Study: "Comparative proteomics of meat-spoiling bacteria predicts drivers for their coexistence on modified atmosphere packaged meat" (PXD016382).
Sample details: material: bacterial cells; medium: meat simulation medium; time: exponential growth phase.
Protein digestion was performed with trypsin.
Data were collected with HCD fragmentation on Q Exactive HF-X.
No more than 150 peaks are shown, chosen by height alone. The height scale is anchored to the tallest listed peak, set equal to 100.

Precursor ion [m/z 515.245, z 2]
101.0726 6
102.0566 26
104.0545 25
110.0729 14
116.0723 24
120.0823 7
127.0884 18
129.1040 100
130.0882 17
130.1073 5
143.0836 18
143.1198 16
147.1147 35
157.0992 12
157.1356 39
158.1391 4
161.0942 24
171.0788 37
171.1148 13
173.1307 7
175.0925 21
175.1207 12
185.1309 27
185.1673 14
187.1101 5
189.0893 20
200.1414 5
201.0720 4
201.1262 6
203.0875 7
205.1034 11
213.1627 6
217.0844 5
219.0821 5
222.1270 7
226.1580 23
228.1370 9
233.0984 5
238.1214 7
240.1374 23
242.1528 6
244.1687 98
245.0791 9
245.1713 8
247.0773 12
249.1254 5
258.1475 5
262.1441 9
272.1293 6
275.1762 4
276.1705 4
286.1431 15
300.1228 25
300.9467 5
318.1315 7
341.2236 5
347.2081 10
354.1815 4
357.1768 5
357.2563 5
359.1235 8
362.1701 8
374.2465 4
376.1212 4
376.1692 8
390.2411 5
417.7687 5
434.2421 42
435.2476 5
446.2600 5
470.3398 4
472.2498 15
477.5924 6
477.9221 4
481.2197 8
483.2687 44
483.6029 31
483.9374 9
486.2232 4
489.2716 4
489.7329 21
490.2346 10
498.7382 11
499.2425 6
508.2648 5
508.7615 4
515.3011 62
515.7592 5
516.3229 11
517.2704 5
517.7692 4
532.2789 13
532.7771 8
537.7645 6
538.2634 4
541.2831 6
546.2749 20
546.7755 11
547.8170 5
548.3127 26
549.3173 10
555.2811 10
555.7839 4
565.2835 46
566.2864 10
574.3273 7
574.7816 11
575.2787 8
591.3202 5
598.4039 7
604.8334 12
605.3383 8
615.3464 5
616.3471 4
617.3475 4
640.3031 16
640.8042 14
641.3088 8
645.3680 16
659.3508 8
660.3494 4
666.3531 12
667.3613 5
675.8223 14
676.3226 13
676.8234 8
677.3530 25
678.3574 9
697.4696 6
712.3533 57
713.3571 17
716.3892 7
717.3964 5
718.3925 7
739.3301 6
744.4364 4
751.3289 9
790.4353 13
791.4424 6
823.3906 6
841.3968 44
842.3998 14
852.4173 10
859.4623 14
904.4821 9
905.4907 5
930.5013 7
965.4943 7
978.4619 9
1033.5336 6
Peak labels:
imm(E): 102.06
imm(M): 104.05
imm(F): 120.08
a2: 161.09
b2-H2O: 171.08
y1: 175.12
b2: 189.09
y2: 276.17
b3-H2O: 300.12
b3: 318.13
y3: 347.21
y4: 434.24
y4 13C: 435.25
y5: 565.28
y5 13C: 566.29
y6: 712.35
y6 13C: 713.36
y7-H2O: 823.39
y7: 841.40
y7 13C: 842.40
Best match: STEFMSATR
How sure: near certain, 99%
Calculated monoisotopic mass: 1028.4597 Da
Intensity explained: 23%
Cleavages seen: 7 of 8
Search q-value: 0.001
Protein match: Large ribosomal subunit assembly factor BipA (typA, A0AB35FWT7)
Position in protein: 456-464
Species: Leuconostoc gelidum
Termini: one end was not made by the enzyme
Residues the ladder does not order: S1-T2